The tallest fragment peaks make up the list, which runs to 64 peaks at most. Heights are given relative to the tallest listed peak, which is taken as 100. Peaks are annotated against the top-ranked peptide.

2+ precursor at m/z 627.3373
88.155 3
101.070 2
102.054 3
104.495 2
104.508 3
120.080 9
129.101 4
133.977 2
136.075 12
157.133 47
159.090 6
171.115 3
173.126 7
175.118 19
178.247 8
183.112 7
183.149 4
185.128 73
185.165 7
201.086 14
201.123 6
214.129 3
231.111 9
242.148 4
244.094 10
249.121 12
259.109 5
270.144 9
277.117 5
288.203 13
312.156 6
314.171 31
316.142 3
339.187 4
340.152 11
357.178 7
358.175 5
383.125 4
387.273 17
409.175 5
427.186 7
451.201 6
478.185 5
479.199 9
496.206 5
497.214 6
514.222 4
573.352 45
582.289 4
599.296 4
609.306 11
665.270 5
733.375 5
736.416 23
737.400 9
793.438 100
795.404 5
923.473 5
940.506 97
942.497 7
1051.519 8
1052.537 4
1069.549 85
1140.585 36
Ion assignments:
y1 175.118
y2 288.203
y3 387.273
y4 573.352
y5 736.416
y6 793.438
y7 940.506
y8 1069.549
y9 1140.585
b2 185.128
b3 314.171
y7-NH3 923.473
a2 157.133
internal AE 201.086
internal EF-CO 249.121
internal EF-H2O 259.109
internal EF 277.117
E immonium 102.054
F immonium 120.080
Y immonium 136.075
W immonium 159.090
Sequence: LAEFGYWVLR (near certain, 99%)
Mods: none
Formula: C62H88N14O14
Order not fixed by the main ion series: none

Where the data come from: Sample details: organism: Saccharomyces cerevisiae. Protease: trypsin. Which fragmentation method? HCD.